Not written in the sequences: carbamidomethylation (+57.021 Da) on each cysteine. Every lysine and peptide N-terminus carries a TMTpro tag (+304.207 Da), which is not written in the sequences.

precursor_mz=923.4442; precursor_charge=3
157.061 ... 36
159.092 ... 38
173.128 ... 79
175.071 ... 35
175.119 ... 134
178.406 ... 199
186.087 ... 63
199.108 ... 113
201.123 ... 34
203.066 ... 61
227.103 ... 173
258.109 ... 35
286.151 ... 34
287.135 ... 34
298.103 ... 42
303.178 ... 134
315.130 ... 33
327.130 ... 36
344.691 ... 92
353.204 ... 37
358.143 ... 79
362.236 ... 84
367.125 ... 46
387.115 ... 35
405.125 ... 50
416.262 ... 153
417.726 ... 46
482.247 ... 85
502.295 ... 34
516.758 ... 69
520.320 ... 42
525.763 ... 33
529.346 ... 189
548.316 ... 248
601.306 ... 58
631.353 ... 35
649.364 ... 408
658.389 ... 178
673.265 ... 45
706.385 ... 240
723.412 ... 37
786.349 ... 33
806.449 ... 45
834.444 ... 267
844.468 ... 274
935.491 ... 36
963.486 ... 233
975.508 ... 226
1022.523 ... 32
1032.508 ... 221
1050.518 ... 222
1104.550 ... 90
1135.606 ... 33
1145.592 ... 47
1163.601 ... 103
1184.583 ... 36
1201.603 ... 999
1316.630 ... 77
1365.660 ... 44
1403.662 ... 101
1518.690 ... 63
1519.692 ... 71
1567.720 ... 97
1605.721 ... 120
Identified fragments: imm(W) at 159.09, internal SL-CO at 173.13, internal SD-CO at 175.07, y1 at 175.12, internal GQ at 186.09, internal PE-CO at 199.11, internal SL at 201.12, internal SD at 203.07, internal PE at 227.10, internal QE at 258.11, y2-NH3 at 286.15, internal TGQ at 287.14, y2 at 303.18, internal GQE at 315.13, internal PEM at 358.14, b1 at 362.24, internal SDSD at 405.13, y3 at 416.26, a2 at 520.32, y4 at 529.35, b2 at 548.32, y9++ at 601.31, b3-H2O at 631.35, b3 at 649.36, y5 at 658.39, internal PEMWE at 673.27, b4 at 706.39, internal PEMWEL at 786.35, a5 at 806.45, b5 at 834.44, y6 at 844.47, a6 at 935.49, b6 at 963.49, y7 at 975.51, a7 at 1022.52, b7-H2O at 1032.51, b7 at 1050.52, y8 at 1104.55, a8 at 1135.61, b8-H2O at 1145.59, b8 at 1163.60, y9-NH3 at 1184.58, y9 at 1201.60, y10 at 1316.63, b10 at 1365.66, y11 at 1403.66, y12 at 1518.69, y12 iso1 at 1519.69, b12 at 1567.72, y13 at 1605.72
Top hit: GWTGQESLSDSDPEMWELLQR - 99%
Formula: C114[13C]7H183N29[15N]2O41S; Monoisotopic mass: 2767.3084 Da; Precursor mass error: +0.9 ppm; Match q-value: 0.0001; Protein match: Serine hydroxymethyltransferase, mitochondrial (SHMT2, P34897); Taxon: Homo sapiens

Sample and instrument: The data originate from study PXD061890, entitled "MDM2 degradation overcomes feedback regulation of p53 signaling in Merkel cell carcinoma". The sample was obtained from Homo sapiens. The study tests whether degrading MDM2 (KTX-049, KT-253) activates p53 more potently than inhibiting it (DS-3032) in Merkel cell carcinoma. In this dataset, virus-positive MCC cell lines MKL-1 and WaGa were treated in triplicate with DMSO, KTX-049 or DS-3032 for 1 or 24 h. Their proteomes were profiled by TMT multiplexing, with each run being one fraction of a cell-line plex. Proteolytic enzyme: trypsin. These are HCD spectra acquired on Orbitrap Fusion Lumos.